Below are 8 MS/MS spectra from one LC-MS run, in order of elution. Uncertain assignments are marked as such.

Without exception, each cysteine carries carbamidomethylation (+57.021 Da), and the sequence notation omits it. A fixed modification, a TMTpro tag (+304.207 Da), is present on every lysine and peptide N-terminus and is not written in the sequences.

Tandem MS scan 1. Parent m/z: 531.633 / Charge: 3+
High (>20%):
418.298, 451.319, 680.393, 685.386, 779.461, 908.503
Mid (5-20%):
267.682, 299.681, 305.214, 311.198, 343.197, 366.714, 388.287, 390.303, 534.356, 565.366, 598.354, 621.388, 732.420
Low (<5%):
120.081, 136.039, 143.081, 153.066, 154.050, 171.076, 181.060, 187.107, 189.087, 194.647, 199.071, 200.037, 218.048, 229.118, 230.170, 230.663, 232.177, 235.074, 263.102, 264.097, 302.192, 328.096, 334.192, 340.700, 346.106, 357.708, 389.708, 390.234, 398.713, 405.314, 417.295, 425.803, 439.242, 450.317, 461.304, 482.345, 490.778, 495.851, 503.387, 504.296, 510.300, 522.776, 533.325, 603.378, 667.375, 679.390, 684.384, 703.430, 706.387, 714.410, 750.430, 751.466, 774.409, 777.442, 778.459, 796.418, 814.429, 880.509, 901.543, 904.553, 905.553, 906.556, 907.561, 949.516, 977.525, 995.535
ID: IFDVESM[Oxidation]K (prob. 0.99)
Protein's organism: Homo sapiens
Explained peaks:
| m/z | ion |
|---|---|
| 120.08 | imm(F) |
| 229.12 | int(VE) |
| 235.07 | int(SM[Oxidation]) |
| 263.10 | int(FD) |
| 267.68 | y2-CH4SO²⁺ |
| 299.68 | y2²⁺ |
| 305.21 | tag ion |
| 311.20 | y3-CH4SO²⁺ |
| 334.19 | y3-H2O²⁺ |
| 343.20 | y3²⁺ |
| 390.30 | a1 |
| 398.71 | y4-H2O²⁺ |
| 418.30 | b1 |
| 451.32 | y1 |
| 510.30 | precursor-CH4SO³⁺ |
| 534.36 | y2-CH4SO |
| 565.37 | b2 |
| 598.35 | y2 |
| 621.39 | y3-CH4SO |
| 667.38 | y3-H2O |
| 680.39 | b3 |
| 685.39 | y3 |
| 750.43 | y4-CH4SO |
| 751.47 | a4 |
| 779.46 | b4 |
| 796.42 | y4-H2O |
| 814.43 | y4 |
| 880.51 | a5 |
| 908.50 | b5 |
| 977.53 | b6-H2O |
| 995.54 | b6 |

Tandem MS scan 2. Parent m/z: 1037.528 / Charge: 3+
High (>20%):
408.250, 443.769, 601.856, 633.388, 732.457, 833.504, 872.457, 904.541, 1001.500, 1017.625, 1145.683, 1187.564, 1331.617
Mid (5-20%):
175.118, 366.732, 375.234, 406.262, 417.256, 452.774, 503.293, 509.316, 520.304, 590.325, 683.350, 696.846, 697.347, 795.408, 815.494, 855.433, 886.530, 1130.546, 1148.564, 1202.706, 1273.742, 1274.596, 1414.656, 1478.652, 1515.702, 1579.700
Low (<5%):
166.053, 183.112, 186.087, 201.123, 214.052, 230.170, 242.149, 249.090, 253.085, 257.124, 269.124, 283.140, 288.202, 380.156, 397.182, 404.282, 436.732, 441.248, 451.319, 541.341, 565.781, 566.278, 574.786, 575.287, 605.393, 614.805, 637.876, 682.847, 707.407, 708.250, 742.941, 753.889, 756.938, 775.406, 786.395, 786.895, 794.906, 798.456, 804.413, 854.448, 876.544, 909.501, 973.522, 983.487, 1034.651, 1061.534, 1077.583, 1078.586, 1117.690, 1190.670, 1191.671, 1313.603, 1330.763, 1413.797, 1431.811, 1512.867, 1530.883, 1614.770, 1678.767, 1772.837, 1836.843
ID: TGGLVTALQGAGTVTM[Oxidation]GSGEEPGQSGASLR selected as M+1 (prob. 0.99)
Protein's organism: Homo sapiens
Explained peaks:
| m/z | ion |
|---|---|
| 175.12 | y1 |
| 183.11 | int(VT-H2O) |
| 186.09 | int(QG) |
| 201.12 | int(VT) |
| 242.15 | int(LQ) |
| 249.09 | int(TM[Oxidation]) |
| 257.12 | int(QGA) |
| 283.14 | int(PGQ) |
| 288.20 | y2 |
| 375.23 | y3 |
| 406.26 | b1 |
| 436.73 | y9²⁺ |
| 503.29 | y5 |
| 520.30 | b3 |
| 565.78 | y11²⁺ |
| 566.28 | y11²⁺ isotope |
| 590.33 | y6 |
| 605.39 | a4 |
| 633.39 | b4 |
| 732.46 | b5 |
| 775.41 | y8 |
| 815.49 | b6-H2O |
| 833.50 | b6 |
| 854.45 | y9-H2O |
| 855.43 | y9-NH3 |
| 872.46 | y9 |
| 876.54 | a7 |
| 886.53 | b7-H2O |
| 904.54 | b7 |
| 983.49 | y10-H2O |
| 1001.50 | y10 |
| 1017.63 | b8 |
| 1117.69 | a9 |
| 1130.55 | y11 |
| 1145.68 | b9 |
| 1187.56 | y12 |
| 1202.71 | b10 |
| 1273.74 | b11 |
| 1274.60 | y13 |
| 1313.60 | y14-H2O |
| 1330.76 | b12 |
| 1331.62 | y14 |
| 1413.80 | b13-H2O |
| 1414.66 | y15-CH4SO |
| 1431.81 | b13 |
| 1478.65 | y15 |
| 1512.87 | b14-H2O |
| 1515.70 | y16-CH4SO |
| 1530.88 | b14 |
| 1579.70 | y16 |
| 1614.77 | y17-CH4SO |
| 1678.77 | y17 |
| 1772.84 | y19-CH4SO |
| 1836.84 | y19 |

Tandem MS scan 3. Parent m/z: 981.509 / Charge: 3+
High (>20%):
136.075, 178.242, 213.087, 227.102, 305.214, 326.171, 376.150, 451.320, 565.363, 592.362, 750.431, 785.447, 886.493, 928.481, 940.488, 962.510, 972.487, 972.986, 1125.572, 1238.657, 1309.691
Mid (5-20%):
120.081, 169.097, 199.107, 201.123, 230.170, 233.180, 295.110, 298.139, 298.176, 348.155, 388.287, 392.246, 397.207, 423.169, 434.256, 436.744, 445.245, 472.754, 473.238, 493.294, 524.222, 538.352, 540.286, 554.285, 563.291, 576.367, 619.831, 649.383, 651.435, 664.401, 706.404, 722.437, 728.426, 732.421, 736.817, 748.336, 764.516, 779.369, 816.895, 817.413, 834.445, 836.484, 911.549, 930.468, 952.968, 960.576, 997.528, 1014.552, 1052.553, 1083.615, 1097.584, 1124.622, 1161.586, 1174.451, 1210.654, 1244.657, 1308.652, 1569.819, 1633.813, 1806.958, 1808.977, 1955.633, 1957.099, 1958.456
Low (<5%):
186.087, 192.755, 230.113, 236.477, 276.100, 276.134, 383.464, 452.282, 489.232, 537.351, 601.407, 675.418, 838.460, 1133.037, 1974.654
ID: STVGTPDYIAPEVFM[Oxidation]QTGYNK (prob. 0.99)
Explained peaks:
| m/z | ion |
|---|---|
| 120.08 | imm(F) |
| 136.08 | imm(Y) |
| 169.10 | int(AP) |
| 199.11 | int(TP) |
| 201.12 | int(TV) |
| 213.09 | int(PD) |
| 227.10 | int(PE) |
| 230.11 | int(QT) |
| 276.10 | int(M[Oxidation]Q) |
| 295.11 | int(FM[Oxidation]) |
| 298.14 | int(APE) |
| 305.21 | tag ion |
| 326.17 | int(PEV) |
| 376.15 | int(PDY) |
| 392.25 | b1 |
| 397.21 | int(APEV) |
| 423.17 | int(FM[Oxidation]Q) |
| 445.25 | int(YIAP) |
| 451.32 | y1 |
| 473.24 | int(PEVF) |
| 489.23 | int(PDYI) |
| 493.29 | b2 |
| 565.36 | y2 |
| 592.36 | b3 |
| 649.38 | b4 |
| 722.44 | a5 |
| 728.43 | y3 |
| 732.42 | b5-H2O |
| 748.34 | int(PEVFM[Oxidation]Q) |
| 750.43 | b5 |
| 785.45 | y4 |
| 817.41 | y11²⁺ |
| 886.49 | y5 |
| 962.51 | b7 |
| 997.53 | y6-NH3 |
| 1014.55 | y6 |
| 1097.58 | a8 |
| 1125.57 | b8 |
| 1161.59 | y7 |
| 1210.65 | a9 |
| 1238.66 | b9 |
| 1244.66 | y8-CH4SO |
| 1308.65 | y8 |
| 1309.69 | b10 |
| 1569.82 | y11-CH4SO |
| 1633.81 | y11 |

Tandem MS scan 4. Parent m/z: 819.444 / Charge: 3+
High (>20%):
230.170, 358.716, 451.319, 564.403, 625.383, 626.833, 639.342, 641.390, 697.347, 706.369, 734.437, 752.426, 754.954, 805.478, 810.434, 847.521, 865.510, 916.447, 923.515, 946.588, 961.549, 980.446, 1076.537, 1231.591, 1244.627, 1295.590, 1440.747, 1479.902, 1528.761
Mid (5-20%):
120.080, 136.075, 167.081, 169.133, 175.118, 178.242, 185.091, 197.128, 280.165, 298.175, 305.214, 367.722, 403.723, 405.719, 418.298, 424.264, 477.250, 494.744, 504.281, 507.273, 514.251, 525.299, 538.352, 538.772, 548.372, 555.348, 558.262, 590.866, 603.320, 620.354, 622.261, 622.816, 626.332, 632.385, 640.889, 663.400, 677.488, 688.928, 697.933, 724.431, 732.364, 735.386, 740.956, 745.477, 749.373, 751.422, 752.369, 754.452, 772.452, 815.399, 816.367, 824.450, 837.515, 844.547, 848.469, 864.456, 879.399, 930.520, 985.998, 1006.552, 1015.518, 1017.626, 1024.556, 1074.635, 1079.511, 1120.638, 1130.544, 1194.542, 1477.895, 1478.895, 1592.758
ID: DNYLLTITATDGTFSSK selected as M+1 (prob. 0.90)
Protein's organism: Homo sapiens
Explained peaks:
| m/z | ion |
|---|---|
| 120.08 | imm(F) |
| 136.08 | imm(Y) |
| 305.21 | tag ion |
| 451.32 | y1 |
| 538.35 | y2 |
| 625.38 | y3 |
| 697.35 | b3 |
| 772.45 | y4 |
| 810.43 | b4 |
| 923.52 | b5 |
| 930.52 | y6 |
| 1006.55 | b6-H2O |
| 1024.56 | b6 |

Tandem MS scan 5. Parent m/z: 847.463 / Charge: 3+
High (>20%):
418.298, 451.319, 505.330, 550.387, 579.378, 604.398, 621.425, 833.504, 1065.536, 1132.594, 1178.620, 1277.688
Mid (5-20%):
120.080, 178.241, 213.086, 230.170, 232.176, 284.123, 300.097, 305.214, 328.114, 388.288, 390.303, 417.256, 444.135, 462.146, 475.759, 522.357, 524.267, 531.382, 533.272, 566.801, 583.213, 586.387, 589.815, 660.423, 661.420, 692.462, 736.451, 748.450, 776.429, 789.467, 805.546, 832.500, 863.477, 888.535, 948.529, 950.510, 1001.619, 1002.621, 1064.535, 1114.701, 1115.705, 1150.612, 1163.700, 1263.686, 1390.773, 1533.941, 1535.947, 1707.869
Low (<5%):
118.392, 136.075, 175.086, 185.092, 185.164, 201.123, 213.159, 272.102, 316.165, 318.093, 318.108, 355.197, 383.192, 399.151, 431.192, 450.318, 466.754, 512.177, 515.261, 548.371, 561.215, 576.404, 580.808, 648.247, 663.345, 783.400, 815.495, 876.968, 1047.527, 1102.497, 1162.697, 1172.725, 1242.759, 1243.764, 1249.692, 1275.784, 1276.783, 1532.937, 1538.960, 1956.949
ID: ISVGSDSDLVIW[Oxidation]DPDAVK (prob. 0.90)
Protein's organism: Homo sapiens
Explained peaks:
| m/z | ion |
|---|---|
| 185.09 | int(DP-CO) |
| 185.16 | int(LV-CO) |
| 213.09 | int(DP) |
| 213.16 | int(LV) |
| 284.12 | int(PDA) |
| 305.21 | tag ion |
| 316.17 | int(IW[Oxidation]) |
| 318.09 | int(DSD) |
| 318.11 | int(W[Oxidation]D) |
| 328.11 | int(DPD) |
| 383.19 | int(PDAV) |
| 390.30 | a1 |
| 399.15 | int(DPDA) |
| 417.26 | y5²⁺ |
| 418.30 | b1 |
| 431.19 | int(IW[Oxidation]D) |
| 451.32 | y1 |
| 505.33 | b2 |
| 550.39 | y2 |
| 566.80 | y7-H2O²⁺ |
| 576.40 | a3 |
| 586.39 | b3-H2O |
| 604.40 | b3 |
| 621.43 | y3 |
| 661.42 | b4 |
| 736.45 | y4 |
| 748.45 | b5 |
| 815.50 | y5-H2O |
| 833.50 | y5 |
| 863.48 | b6 |
| 948.53 | y6 |
| 950.51 | b7 |
| 1047.53 | b8-H2O |
| 1065.54 | b8 |
| 1132.59 | y7-H2O |
| 1150.61 | y7 |
| 1178.62 | b9 |
| 1249.69 | a10 |
| 1263.69 | y8 |
| 1277.69 | b10 |
| 1390.77 | b11 |
| 1707.87 | b13 |

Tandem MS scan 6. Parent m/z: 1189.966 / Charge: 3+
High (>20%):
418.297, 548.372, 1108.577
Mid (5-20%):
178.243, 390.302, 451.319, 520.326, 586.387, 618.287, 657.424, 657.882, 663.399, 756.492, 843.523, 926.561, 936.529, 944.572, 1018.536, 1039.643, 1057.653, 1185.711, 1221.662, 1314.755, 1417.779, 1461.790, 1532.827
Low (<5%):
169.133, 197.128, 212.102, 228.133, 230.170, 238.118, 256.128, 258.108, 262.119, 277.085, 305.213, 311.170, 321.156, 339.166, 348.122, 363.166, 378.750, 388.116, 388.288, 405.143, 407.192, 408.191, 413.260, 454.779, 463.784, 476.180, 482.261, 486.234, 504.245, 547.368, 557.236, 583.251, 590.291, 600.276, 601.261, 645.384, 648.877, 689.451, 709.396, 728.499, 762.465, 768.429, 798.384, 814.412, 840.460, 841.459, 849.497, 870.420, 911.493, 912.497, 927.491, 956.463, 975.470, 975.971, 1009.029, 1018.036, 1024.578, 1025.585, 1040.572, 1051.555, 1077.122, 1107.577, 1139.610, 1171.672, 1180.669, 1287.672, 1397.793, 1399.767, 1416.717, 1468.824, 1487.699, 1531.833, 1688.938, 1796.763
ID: LPAAVSTLQEM[Oxidation]APGTTFNPVIGDSSVDPK selected as M+1 (prob. 0.99)
Protein's organism: Homo sapiens
Explained peaks:
| m/z | ion |
|---|---|
| 169.13 | int(PV-CO) |
| 197.13 | int(PV) |
| 212.10 | int(NP) |
| 238.12 | int(PGT-H2O) |
| 256.13 | int(PGT) |
| 258.11 | int(QE) |
| 262.12 | int(FN) |
| 277.09 | int(EM[Oxidation]) |
| 305.21 | tag ion |
| 311.17 | int(NPV) |
| 348.12 | int(EM[Oxidation]A) |
| 363.17 | int(TFN) |
| 390.30 | a1 |
| 405.14 | int(QEM[Oxidation]) |
| 407.19 | int(GTTF) |
| 418.30 | b1 |
| 451.32 | y1 |
| 476.18 | int(QEM[Oxidation]A) |
| 482.26 | int(PVIGD) |
| 504.25 | int(PGTTF) |
| 548.37 | y2 |
| 586.39 | b3 |
| 618.29 | int(PGTTFN) |
| 645.38 | y3-H2O |
| 657.42 | b4 |
| 663.40 | y3 |
| 709.40 | y11²⁺ |
| 728.50 | a5 |
| 756.49 | b5 |
| 762.47 | y4 |
| 843.52 | b6 |
| 849.50 | y5 |
| 926.56 | b7-H2O |
| 936.53 | y6 |
| 944.57 | b7 |
| 1009.03 | y17-H2O²⁺ |
| 1018.04 | y17²⁺ |
| 1018.54 | y17²⁺ isotope |
| 1039.64 | b8-H2O |
| 1051.56 | y7 |
| 1057.65 | b8 |
| 1108.58 | y8 |
| 1185.71 | b9 |
| 1221.66 | y9 |
| 1314.76 | b10 |
| 1397.79 | b11-CH4SO |
| 1399.77 | y11-H2O |
| 1417.78 | y11 |
| 1461.79 | b11 |
| 1468.82 | b12-CH4SO |
| 1531.83 | y12 |
| 1532.83 | b12 |

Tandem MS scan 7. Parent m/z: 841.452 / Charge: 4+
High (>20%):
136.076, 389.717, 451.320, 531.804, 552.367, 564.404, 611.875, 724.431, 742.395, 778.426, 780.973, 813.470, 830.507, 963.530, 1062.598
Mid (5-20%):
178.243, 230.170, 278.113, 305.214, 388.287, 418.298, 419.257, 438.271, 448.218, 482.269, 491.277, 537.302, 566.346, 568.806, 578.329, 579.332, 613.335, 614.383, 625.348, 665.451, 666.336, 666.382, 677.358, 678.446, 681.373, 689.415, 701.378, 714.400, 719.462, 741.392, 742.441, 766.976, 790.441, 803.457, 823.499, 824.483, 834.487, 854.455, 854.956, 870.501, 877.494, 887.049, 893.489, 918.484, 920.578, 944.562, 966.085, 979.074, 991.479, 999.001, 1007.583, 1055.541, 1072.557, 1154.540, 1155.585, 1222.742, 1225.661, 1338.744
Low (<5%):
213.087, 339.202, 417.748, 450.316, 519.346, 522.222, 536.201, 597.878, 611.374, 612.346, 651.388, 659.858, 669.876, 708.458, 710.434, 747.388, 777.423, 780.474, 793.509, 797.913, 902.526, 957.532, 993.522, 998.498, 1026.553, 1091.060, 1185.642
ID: NPEEDGKDTLQCIAEM[Oxidation]LQITK selected as M+1 (prob. 0.90)
Protein's organism: Homo sapiens
Explained peaks:
| m/z | ion |
|---|---|
| 305.21 | tag ion |
| 419.26 | b1 |
| 451.32 | y1 |
| 552.37 | y2 |
| 665.45 | y3 |
| 747.39 | b8²⁺ |
| 793.51 | y4 |
| 797.91 | b9²⁺ |
| 854.46 | b10²⁺ |
| 854.96 | b10²⁺ isotope |
| 918.48 | b11²⁺ |
| 998.50 | b12²⁺ |
| 999.00 | b12²⁺ isotope |

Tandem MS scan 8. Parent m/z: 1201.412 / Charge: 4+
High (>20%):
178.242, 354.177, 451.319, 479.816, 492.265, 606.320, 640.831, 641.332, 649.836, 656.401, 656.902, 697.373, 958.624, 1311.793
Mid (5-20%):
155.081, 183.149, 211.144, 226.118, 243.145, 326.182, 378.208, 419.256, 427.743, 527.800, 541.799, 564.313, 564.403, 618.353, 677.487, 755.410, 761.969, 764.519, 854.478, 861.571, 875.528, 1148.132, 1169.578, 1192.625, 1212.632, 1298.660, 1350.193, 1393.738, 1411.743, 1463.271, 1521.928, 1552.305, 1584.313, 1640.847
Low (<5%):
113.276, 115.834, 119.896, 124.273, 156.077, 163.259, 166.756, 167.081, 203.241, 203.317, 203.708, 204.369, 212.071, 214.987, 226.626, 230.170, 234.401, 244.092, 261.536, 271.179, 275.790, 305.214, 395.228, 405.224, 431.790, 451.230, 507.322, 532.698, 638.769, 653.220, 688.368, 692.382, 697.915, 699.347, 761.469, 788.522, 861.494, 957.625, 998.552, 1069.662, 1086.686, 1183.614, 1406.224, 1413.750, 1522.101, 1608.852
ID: NAQHVEVESIPLPDM[Oxidation]PHAPSN[Deamidated]ILIQDIPLPGAQPPSILK selected as M+1 (prob. 0.45) or NAQHVEVESIPLPDM[Oxidation]PHAPSNILIQDIPLPGAQPPSILK selected as M+2 (prob. 0.40)
A deamidated peptide is hard to tell from a heavier isotope of the unmodified one.
Protein's organism: Homo sapiens
Explained peaks for the first candidate:
| m/z | ion |
|---|---|
| 155.08 | int(PG) |
| 183.15 | int(IP-CO) |
| 211.14 | int(IP) |
| 226.12 | int(QP) |
| 244.09 | int(QD) |
| 305.21 | tag ion |
| 354.18 | int(PGAQ) |
| 378.21 | b4²⁺ |
| 395.23 | int(PPSI) |
| 419.26 | b1 |
| 427.74 | b5²⁺ |
| 451.23 | int(PGAQP) |
| 451.32 | y1 |
| 479.82 | y6²⁺ |
| 492.27 | b6²⁺ |
| 541.80 | b7²⁺ |
| 564.31 | int(PLPGAQ) |
| 564.40 | y2 |
| 606.32 | b8²⁺ |
| 618.35 | b3 |
| 640.83 | b9-H2O²⁺ |
| 641.33 | b9-H2O²⁺ isotope |
| 649.84 | b9²⁺ |
| 656.40 | y10²⁺ |
| 656.90 | y10²⁺ isotope |
| 677.49 | y3 |
| 697.37 | b10-H2O²⁺ |
| 755.41 | b4 |
| 761.47 | y12²⁺ |
| 761.97 | y12²⁺ isotope |
| 764.52 | y4 |
| 854.48 | b5 |
| 861.57 | y5 |
| 875.53 | y14²⁺ |
| 958.62 | y6 |
| 1069.66 | y7-NH3 |
| 1086.69 | y7 |
| 1298.66 | b9 |
| 1311.79 | y10 |
| 1393.74 | b10-H2O |
| 1406.22 | b23²⁺ |
| 1411.74 | b10 |
| 1521.93 | y12 |
| 1584.31 | b26²⁺ |
| 1640.85 | b27²⁺ |

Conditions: Source organism: Homo sapiens. Conditions of this sample: strain: GSC456; material: glioblastoma stem cells; health: glioblastoma; fraction: 04. The enzyme used for digestion was trypsin. Recorded with HCD fragmentation (instrument: Orbitrap Fusion Lumos).